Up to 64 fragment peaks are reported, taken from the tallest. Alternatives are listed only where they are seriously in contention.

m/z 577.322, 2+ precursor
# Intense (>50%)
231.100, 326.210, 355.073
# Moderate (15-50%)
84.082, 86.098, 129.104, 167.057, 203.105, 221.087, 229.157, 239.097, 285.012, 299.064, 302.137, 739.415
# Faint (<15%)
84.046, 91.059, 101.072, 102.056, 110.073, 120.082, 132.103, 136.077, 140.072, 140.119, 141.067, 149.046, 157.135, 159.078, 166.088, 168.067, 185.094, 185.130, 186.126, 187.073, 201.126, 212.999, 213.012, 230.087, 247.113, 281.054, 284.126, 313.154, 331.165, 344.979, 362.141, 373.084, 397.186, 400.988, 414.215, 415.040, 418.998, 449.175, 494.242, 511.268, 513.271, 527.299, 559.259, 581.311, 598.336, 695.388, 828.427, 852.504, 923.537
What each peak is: y1 (132.103); y2 (229.157); y3 (326.210); y7 (739.415); y8 (852.504); y9 (923.537); b2 (231.100); b3 (302.137); b8 (828.427); b3-H2O (284.126); a2 (203.105); internal GKNN (414.215); immonium E-H2O (84.046); immonium K-NH3 (84.082); immonium L/I (86.098); immonium E (102.056)
Top hit: TEAIGKNNPPL - very high
Chemical formula: C50H84N14O17; Calculated monoisotopic mass: 1152.6139 Da; Matched intensity: 41%; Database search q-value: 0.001; From protein: Oxysterol-binding protein-related protein 11 (OSBPL11, Q9BXB4); Position in protein: 158-168; Observed mass: 1152.629 Da; Order taken from the database: T1-E2, G5-N8

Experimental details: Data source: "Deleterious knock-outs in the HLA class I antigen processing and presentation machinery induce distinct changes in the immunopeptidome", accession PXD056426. Material from Homo sapiens was analysed. Experimental condition: strain: HAP1; material: cultured cells; extract: HLA class I immunopeptides (W6/32 immunoprecipitation). The samples were not digested with a protease. Note that the data were acquired on Q Exactive HF with HCD fragmentation.